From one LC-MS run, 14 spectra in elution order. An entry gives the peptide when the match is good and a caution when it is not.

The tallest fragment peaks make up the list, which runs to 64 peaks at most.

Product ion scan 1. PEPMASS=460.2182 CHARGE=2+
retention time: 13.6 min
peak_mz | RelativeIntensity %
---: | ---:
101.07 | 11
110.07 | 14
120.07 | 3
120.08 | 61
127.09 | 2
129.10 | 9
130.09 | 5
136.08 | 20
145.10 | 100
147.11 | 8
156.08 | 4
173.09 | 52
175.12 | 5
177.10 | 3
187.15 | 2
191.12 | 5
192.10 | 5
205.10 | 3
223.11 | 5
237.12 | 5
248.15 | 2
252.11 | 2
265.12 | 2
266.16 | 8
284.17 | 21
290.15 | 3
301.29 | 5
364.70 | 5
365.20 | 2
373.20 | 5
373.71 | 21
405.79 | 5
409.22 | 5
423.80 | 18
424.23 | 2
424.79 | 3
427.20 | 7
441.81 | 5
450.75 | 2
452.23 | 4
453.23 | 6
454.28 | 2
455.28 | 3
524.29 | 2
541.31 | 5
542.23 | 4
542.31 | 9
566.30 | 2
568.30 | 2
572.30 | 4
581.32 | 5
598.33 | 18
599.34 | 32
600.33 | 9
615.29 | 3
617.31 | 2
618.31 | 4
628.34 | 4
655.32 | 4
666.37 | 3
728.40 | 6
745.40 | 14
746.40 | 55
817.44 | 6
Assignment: YTLDHDR (prob. 0.75)
Annotated peaks: 110.07 (Imm-H) | 136.08 (Imm-Y) | 175.12 (y1) | 237.12 (a2) | 265.12 (b2) | 290.15 (y2) | 427.20 (y3) | 542.23 (y4) | 655.32 (y5)

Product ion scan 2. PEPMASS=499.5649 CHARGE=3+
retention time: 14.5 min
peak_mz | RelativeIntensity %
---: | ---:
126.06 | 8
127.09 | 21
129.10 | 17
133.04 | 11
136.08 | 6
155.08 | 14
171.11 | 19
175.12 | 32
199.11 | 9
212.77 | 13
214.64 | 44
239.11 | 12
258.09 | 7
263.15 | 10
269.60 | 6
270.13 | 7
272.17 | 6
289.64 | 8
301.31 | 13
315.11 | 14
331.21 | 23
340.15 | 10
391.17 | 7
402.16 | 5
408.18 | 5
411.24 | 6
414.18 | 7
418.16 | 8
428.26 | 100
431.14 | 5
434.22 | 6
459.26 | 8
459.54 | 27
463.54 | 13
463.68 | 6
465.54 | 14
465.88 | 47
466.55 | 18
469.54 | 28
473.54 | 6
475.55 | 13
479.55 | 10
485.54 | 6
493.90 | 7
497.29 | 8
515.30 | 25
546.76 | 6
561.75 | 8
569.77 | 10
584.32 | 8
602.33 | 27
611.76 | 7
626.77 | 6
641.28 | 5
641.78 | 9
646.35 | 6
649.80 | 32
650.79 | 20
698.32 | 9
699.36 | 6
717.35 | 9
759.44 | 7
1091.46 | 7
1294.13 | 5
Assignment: TPC[Carbamidomethyl]VGDKDSSPGVR and a sodium ion in place of a proton (+21.982 Da), position not fixed by the fragments (prob. 0.90)
Annotated peaks: 127.09 (internal PG-CO) | 133.04 (Imm-C(cam)) | 155.08 (internal PG) | 171.11 (a2) | 175.12 (y1) | 199.11 (b2) | 214.64 (y4^2) | 258.09 (internal PC[Carbamidomethyl]) | 331.21 (y3) | 411.24 (y4-NH3) | 414.18 (internal PC[Carbamidomethyl]VG) | 428.26 (y4) | 465.88 (y13^3) | 497.29 (y5-H2O) | 515.30 (y5) | 569.77 (y11^2) | 584.32 (y6-H2O) | 602.33 (y6) | 641.28 (y12-NH3^2) | 649.80 (y12^2) | 698.32 (y13^2) | 717.35 (y7)

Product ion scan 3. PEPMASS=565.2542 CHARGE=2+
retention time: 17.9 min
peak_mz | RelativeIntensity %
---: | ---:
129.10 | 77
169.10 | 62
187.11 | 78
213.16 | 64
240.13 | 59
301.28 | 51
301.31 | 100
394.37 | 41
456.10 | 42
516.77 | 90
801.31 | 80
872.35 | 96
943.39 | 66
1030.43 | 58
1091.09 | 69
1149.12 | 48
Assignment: VSAADN[Ammonia-loss]GEPMR (prob. 0.35)
Annotated peaks: 169.10 (b2-H2O) | 187.11 (b2) | 240.13 (b3-H2O) | 801.31 (y7) | 872.35 (y8) | 943.39 (y9) | 1030.43 (y10)

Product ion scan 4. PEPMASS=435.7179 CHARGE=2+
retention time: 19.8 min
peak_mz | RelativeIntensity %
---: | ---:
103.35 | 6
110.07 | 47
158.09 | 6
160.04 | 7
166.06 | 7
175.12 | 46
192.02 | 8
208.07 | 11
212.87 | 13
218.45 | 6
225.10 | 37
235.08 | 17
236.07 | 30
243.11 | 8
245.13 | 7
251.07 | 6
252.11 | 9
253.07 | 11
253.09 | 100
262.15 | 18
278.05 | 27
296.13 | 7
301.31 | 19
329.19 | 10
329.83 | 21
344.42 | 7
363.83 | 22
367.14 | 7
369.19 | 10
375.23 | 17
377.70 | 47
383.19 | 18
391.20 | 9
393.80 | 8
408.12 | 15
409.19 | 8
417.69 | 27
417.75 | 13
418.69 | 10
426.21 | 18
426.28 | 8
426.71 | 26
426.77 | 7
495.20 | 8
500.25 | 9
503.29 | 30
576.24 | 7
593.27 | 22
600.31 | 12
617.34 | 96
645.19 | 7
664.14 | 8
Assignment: unassigned

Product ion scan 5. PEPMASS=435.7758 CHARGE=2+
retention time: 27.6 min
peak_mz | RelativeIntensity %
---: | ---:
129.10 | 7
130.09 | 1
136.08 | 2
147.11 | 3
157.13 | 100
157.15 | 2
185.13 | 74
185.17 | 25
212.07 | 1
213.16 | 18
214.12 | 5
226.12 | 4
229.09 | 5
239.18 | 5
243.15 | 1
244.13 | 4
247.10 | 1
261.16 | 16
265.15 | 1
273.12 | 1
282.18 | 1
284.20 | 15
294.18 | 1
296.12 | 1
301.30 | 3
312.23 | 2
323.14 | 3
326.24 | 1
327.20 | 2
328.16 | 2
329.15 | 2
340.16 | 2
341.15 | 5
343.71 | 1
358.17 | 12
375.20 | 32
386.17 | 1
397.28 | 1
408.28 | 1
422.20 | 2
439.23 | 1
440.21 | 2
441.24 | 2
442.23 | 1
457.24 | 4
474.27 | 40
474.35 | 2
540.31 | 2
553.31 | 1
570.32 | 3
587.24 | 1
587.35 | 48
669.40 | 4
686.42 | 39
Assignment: ALVLVNNK (prob. 0.99)
Elemental formula: C39H71N11O11
Calculated mass: 869.5335 Da
Share of listed intensity explained: 90%
Annotated peaks: 129.10 (y1-H2O) | 130.09 (y1-NH3) | 147.11 (y1) | 157.13 (a2) | 185.13 (b2) | 185.17 (internal LV-CO) | 213.16 (internal LV) | 214.12 (internal VN) | 229.09 (internal NN) | 243.15 (y2-H2O) | 244.13 (y2-NH3) | 261.16 (y2) | 284.20 (b3) | 294.18 (y5^2) | 312.23 (internal VLV) | 326.24 (internal LVL) | 327.20 (internal LVN) | 328.16 (internal VNN) | 343.71 (y6^2) | 358.17 (y3-NH3) | 375.20 (y3) | 397.28 (b4) | 457.24 (y4-NH3) | 474.27 (y4) | 570.32 (y5-NH3) | 587.35 (y5) | 669.40 (y6-NH3) | 686.42 (y6)

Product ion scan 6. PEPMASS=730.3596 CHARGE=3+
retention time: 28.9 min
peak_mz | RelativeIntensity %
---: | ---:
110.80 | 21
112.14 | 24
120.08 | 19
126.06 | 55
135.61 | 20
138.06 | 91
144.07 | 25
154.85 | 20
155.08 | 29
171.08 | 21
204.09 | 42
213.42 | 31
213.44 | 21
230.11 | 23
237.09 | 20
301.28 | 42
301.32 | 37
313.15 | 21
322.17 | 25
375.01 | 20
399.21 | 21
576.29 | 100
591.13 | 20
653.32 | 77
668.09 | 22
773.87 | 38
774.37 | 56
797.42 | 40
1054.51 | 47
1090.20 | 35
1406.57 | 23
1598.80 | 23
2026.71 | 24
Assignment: GETGAVGAP[Oxidation]GAPGPP[Oxidation]GSP[Oxidation]GPAGPTGK (prob. 0.30)
Annotated peaks: 230.11 (internal TGA) | 313.15 (internal AP[Oxidation]GA) | 399.21 (y9^2) | 576.29 (y13^2) | 653.32 (y15^2) | 773.87 (y18^2) | 774.37 (y18^2 M+1) | 797.42 (y9) | 1054.51 (y12)

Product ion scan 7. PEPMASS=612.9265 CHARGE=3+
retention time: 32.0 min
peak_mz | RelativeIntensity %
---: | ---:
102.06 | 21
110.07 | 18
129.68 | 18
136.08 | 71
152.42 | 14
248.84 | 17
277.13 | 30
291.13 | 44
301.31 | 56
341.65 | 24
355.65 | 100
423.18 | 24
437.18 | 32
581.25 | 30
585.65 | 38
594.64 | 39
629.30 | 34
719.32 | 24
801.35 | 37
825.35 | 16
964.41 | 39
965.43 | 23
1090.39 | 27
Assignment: DRN[Deamidated]GHEYYGDYYQR (prob. 0.85)
Elemental formula: C80H105N23O28
Calculated mass: 1835.7499 Da
Share of listed intensity explained: 55%
Annotated peaks: 102.06 (Imm-E) | 110.07 (Imm-H) | 136.08 (Imm-Y) | 291.13 (b5^2) | 355.65 (b6^2) | 437.18 (b7^2) | 581.25 (b5) | 629.30 (y4) | 801.35 (y6) | 964.41 (y7)

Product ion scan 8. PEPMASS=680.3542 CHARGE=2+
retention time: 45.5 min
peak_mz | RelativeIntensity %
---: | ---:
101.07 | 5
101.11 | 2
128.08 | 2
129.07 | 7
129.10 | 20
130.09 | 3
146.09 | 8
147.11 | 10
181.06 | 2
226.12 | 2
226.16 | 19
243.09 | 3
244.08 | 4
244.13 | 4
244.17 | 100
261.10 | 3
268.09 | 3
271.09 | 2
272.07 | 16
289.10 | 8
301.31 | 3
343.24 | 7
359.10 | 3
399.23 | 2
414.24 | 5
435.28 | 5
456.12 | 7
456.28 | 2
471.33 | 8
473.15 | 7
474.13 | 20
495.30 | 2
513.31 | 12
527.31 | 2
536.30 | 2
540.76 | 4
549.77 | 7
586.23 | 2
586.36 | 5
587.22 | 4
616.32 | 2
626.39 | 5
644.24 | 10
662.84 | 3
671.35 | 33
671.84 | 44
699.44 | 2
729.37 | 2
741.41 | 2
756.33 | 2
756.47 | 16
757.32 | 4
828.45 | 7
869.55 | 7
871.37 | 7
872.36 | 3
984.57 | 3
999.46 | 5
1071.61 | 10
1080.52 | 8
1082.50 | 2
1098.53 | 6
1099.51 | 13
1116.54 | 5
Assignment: QC[Carbamidomethyl]SDLGLDKVPK (prob. 0.99)
Elemental formula: C57H98N16O20S
Calculated mass: 1358.6864 Da
Share of listed intensity explained: 82%
Annotated peaks: 101.07 (a1) | 101.11 (Imm-K) | 129.10 (y1-H2O) | 130.09 (y1-NH3) | 147.11 (y1) | 226.16 (y2-H2O) | 244.17 (y2) | 261.10 (a2) | 271.09 (b2-H2O) | 272.07 (b2-NH3) | 289.10 (b2) | 343.24 (y3) | 359.10 (b3-NH3) | 399.23 (internal DLGL) | 414.24 (internal GLDK) | 435.28 (y8^2) | 456.28 (internal LDKV) | 471.33 (y4) | 473.15 (b4-H2O) | 474.13 (b4-NH3) | 549.77 (b10-H2O^2) | 586.23 (b5-H2O) | 586.36 (y5) | 587.22 (b5-NH3) | 616.32 (y11^2) | 644.24 (b6-NH3) | 671.35 (p-H2O^2) | 671.84 (p-NH3^2) | 699.44 (y6) | 756.33 (b7-H2O) | 756.47 (y7) | 757.32 (b7-NH3) | 869.55 (y8) | 871.37 (b8-H2O) | 872.36 (b8-NH3) | 984.57 (y9) | 999.46 (b9-H2O) | 1071.61 (y10) | 1098.53 (b10-H2O) | 1099.51 (b10-NH3) | 1116.54 (b10)

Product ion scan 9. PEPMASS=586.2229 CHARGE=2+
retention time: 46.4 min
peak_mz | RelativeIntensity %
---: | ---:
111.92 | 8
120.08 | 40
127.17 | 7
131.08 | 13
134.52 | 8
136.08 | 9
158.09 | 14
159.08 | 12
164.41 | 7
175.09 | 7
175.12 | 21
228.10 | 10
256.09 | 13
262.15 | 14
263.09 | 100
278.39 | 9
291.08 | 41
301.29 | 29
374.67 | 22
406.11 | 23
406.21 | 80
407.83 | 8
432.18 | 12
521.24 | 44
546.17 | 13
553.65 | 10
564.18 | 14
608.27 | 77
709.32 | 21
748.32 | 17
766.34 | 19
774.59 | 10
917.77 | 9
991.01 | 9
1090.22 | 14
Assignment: C[Pyro-carbamidomethyl]FDGTSDGSSR (prob. 0.75)
Annotated peaks: 120.08 (Imm-F) | 131.08 (internal GT-CO) | 158.09 (y1-NH3) | 159.08 (internal GT) | 175.12 (y1) | 262.15 (y2) | 263.09 (a2) | 291.08 (b2) | 374.67 (y8-H2O^2) | 406.11 (b3) | 406.21 (y4) | 432.18 (y9-H2O^2) | 521.24 (y5) | 546.17 (b5-H2O) | 564.18 (b5) | 608.27 (y6) | 709.32 (y7) | 748.32 (y8-H2O) | 766.34 (y8)

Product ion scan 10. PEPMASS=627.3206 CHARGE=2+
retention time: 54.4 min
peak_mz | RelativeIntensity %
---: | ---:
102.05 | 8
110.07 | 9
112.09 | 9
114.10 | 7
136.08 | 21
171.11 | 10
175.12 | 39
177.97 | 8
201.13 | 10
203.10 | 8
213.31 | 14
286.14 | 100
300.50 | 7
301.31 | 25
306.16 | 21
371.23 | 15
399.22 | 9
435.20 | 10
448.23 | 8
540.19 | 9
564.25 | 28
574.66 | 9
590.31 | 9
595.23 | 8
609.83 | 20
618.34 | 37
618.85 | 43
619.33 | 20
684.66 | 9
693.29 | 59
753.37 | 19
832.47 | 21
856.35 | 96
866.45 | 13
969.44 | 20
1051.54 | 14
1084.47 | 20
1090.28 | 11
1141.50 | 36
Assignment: TTGQLYAAWSR (prob. 0.99)
Elemental formula: C56H84N16O17
Calculated mass: 1252.6200 Da
Share of listed intensity explained: 17%
Annotated peaks: 112.09 (Imm-R-NH3) | 136.08 (Imm-Y) | 175.12 (y1) | 203.10 (b2) | 448.23 (y3) | 590.31 (y5) | 753.37 (y6) | 866.45 (y7) | 1051.54 (y9)

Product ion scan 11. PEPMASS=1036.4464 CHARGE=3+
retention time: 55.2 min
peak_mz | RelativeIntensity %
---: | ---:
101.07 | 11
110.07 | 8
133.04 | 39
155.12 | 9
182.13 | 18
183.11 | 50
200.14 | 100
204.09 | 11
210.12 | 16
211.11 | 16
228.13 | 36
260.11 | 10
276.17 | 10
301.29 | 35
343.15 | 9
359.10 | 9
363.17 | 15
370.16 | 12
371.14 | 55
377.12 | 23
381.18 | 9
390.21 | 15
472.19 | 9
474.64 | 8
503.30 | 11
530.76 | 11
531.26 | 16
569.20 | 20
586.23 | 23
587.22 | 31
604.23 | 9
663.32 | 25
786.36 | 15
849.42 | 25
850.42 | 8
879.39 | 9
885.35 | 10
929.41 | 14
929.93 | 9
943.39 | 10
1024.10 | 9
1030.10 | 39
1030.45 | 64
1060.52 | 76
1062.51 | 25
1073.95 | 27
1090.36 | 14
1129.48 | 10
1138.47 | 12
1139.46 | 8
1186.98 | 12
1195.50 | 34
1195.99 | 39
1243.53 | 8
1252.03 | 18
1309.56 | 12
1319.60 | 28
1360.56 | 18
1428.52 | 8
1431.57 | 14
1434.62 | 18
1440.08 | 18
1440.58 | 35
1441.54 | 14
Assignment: QVC[Carbamidomethyl]TDINEC[Carbamidomethyl]ETGQHN[Deamidated]C[Carbamidomethyl]VPNSVC[Carbamidomethyl]INTR picked at isotope +1 (prob. 0.85); alternatively QVC[Carbamidomethyl]TDIN[Deamidated]EC[Carbamidomethyl]ETGQHN[Deamidated]C[Carbamidomethyl]VPNSVC[Carbamidomethyl]INTR (prob. 0.05)
Elemental formula: C121H196N40O48S4
Calculated mass: 3105.3009 Da
Share of listed intensity explained: 72%
Annotated peaks (best match): 101.07 (a1) | 110.07 (Imm-H) | 133.04 (Imm-C(cam)) | 200.14 (a2) | 210.12 (b2-H2O) | 211.11 (b2-NH3) | 228.13 (b2) | 260.11 (internal VC[Carbamidomethyl]) | 276.17 (y2) | 370.16 (b3-H2O) | 371.14 (b3-NH3) | 390.21 (y3) | 472.19 (b4-NH3) | 503.30 (y4) | 530.76 (y9^2) | 531.26 (y9^2 M+1) | 586.23 (b5-H2O) | 587.22 (b5-NH3) | 604.23 (b5) | 663.32 (y5) | 786.36 (y13^2) | 849.42 (y7) | 885.35 (b15-H2O^2) | 929.41 (y16^2) | 943.39 (b8-NH3) | 1030.10 (p-H2O^3) | 1030.45 (p-NH3^3) | 1060.52 (y9) | 1073.95 (y18^2) | 1129.48 (y19-H2O^2) | 1138.47 (y19^2) | 1186.98 (y20-NH3^2) | 1195.50 (y20^2) | 1243.53 (y21-NH3^2) | 1252.03 (y21^2) | 1309.56 (y22^2) | 1319.60 (y11) | 1431.57 (y24-NH3^2) | 1434.62 (y12) | 1440.08 (y24^2) | 1440.58 (y24^2 M+1)

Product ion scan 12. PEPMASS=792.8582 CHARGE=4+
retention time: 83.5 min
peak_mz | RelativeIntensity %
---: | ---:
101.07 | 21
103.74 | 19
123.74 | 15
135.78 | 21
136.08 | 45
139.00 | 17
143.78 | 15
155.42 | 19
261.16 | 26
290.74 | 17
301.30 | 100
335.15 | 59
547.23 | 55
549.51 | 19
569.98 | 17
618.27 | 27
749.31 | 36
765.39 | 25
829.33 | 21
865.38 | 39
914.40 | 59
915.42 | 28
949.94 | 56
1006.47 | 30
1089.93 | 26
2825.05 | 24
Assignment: KLC[Carbamidomethyl]ADQEC[Carbamidomethyl]SHPISMAVALQDYMAPDC[Carbamidomethyl]R picked at isotope +2 (prob. 0.90)
Elemental formula: C130H208N38O44S5
Calculated mass: 3165.3810 Da
Share of listed intensity explained: 46%
Annotated peaks: 101.07 (Imm-Q) | 136.08 (Imm-Y) | 335.15 (y2) | 547.23 (y4) | 618.27 (y5) | 749.31 (y6) | 914.40 (b16^2) | 949.94 (b17^2) | 1006.47 (b18^2)

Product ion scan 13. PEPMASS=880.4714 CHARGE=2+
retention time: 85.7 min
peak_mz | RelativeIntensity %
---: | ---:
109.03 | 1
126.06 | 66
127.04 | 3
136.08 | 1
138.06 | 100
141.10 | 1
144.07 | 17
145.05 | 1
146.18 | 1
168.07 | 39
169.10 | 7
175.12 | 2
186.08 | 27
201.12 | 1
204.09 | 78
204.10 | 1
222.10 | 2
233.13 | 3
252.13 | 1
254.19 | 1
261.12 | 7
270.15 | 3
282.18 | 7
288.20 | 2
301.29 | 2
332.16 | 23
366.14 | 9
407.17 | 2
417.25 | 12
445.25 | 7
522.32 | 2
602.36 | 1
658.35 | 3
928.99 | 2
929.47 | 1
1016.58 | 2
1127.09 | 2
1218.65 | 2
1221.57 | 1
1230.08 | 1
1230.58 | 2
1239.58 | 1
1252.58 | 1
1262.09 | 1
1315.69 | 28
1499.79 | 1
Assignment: YPAIPSDATLEVQSLR (prob. 0.99)
Elemental formula: C78H126N20O26
Calculated mass: 1758.9152 Da
Share of listed intensity explained: 19%
Annotated peaks: 136.08 (Imm-Y) | 175.12 (y1) | 233.13 (a2) | 261.12 (b2) | 288.20 (y2) | 332.16 (b3) | 417.25 (a4) | 445.25 (b4) | 602.36 (y5) | 658.35 (y12^2) | 1016.58 (y9) | 1315.69 (y12)

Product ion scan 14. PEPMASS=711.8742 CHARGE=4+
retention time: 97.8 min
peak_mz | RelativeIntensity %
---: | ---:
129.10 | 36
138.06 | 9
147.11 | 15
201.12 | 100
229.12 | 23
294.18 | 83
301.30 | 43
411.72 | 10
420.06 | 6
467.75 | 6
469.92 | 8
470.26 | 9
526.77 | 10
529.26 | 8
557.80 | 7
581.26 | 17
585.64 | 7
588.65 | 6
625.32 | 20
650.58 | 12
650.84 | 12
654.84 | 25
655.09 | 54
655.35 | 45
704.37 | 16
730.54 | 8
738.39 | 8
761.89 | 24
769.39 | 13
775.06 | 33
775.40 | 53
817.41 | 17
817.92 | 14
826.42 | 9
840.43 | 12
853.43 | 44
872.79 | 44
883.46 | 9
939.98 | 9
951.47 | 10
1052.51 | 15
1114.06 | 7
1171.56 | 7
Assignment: DLPPDTTLLDLQN[Deamidated]NKITEIKDGDFK (prob. 0.80); alternatively DLPPDTTLLDLQNN[Deamidated]KITEIKDGDFK (prob. 0.15)
Same sequence; the site is what is uncertain.
Annotated peaks (best match): 129.10 (y1-H2O) | 147.11 (y1) | 201.12 (a2) | 229.12 (b2) | 294.18 (y2) | 411.72 (y7^2) | 469.92 (y12^3) | 470.26 (internal LDLQ) | 526.77 (y9^2) | 581.26 (y5) | 588.65 (y15^3) | 625.32 (internal PPDTTL) | 654.84 (y23^4) | 655.09 (y23^4 M+1) | 655.35 (y23^4 M+2) | 704.37 (y12^2) | 761.89 (y13^2) | 817.41 (y14-NH3^2) | 840.43 (b15^2) | 853.43 (b8) | 872.79 (y23^3) | 939.98 (y16^2) | 951.47 (y8) | 1052.51 (y9)

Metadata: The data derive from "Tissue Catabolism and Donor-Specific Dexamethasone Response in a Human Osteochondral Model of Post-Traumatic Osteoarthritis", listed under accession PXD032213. Organism(s): Homo sapiens. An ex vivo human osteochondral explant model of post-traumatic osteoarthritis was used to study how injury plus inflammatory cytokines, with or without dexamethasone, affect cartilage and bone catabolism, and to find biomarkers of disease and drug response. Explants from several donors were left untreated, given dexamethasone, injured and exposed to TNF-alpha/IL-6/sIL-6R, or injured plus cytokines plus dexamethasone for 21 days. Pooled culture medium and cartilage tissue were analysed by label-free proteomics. Experimental condition: material: articular cartilage; clinical group: normal (Collins grade 0-1); treatment: no treatment; time: 21 days culture; medium: low-glucose phenol red-free DMEM. Protein cleavage by trypsin. Acquisition: HCD on Q Exactive HF-X.